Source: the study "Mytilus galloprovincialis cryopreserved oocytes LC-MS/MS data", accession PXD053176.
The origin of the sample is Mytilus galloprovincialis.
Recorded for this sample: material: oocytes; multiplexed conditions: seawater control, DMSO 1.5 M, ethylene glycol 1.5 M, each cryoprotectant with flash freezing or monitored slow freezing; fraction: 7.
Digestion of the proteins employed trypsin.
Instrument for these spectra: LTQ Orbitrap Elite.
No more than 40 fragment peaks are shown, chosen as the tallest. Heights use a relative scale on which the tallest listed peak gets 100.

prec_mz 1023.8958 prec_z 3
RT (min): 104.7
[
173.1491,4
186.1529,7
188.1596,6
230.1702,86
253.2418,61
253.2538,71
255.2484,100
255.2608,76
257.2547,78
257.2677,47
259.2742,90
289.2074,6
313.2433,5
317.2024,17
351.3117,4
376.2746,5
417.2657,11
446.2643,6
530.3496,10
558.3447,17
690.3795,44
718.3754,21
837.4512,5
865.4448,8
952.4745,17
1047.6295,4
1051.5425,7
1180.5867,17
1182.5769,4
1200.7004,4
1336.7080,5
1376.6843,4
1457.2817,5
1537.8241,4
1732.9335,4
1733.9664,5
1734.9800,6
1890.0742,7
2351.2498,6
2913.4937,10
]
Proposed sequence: [+229.1629]-SQIC[+57.0215]FSVEPVK[+229.1629]EC[+57.0215]K[+229.1629]PGC[+57.0215]K[+229.1629] - 99%
Modified residues: a TMT 6/10/11-plex tag on the N-terminus, carbamidomethylation on C4, a TMT 6/10/11-plex tag on K11, carbamidomethylation on C13, a TMT 6/10/11-plex tag on K14, carbamidomethylation on C17 and a TMT 6/10/11-plex tag on K18
Formula: C123[13C]16H229N29[15N]4O37S3
Calculated mass: 3068.6632 Da
Matched intensity: 33%
Bonds covered: 11 of 17
Source protein: Vitellogenin (MGAL_10B083961, A0A8B6F3S5)
Observed mass: 3068.666 Da
Residues whose order the peaks leave open: Q2-I3, P9-K11, E12-C13, P15-C17
Assignments:
[
173.1491,4 [?]
186.1529,7 [?]
188.1596,6 [?]
230.1702,86 [intact tag]
253.2418,61 [?]
253.2538,71 [?]
255.2484,100 [?]
255.2608,76 [?]
257.2547,78 [?]
257.2677,47 [?]
259.2742,90 [?]
289.2074,6 [a(1)]
313.2433,5 [?]
317.2024,17 [b(1)]
351.3117,4 [?]
376.2746,5 [y(1)]
417.2657,11 [a(2)]
446.2643,6 [?]
530.3496,10 [a(3)]
558.3447,17 [b(3)]
690.3795,44 [y(4)]
718.3754,21 [b(4)]
837.4512,5 [a(5)]
865.4448,8 [b(5)]
952.4745,17 [b(6)]
1047.6295,4 [y(5)]
1051.5425,7 [b(7)]
1180.5867,17 [b(8)]
1182.5769,4 [?]
1200.7004,4 [?]
1336.7080,5 [y(7)]
1376.6843,4 [?]
1457.2817,5 [?]
1537.8241,4 [?]
1732.9335,4 [?]
1733.9664,5 [b(11)]
1734.9800,6 [b(11) M+1]
1890.0742,7 [y(10)]
2351.2498,6 [?]
2913.4937,10 [?]
]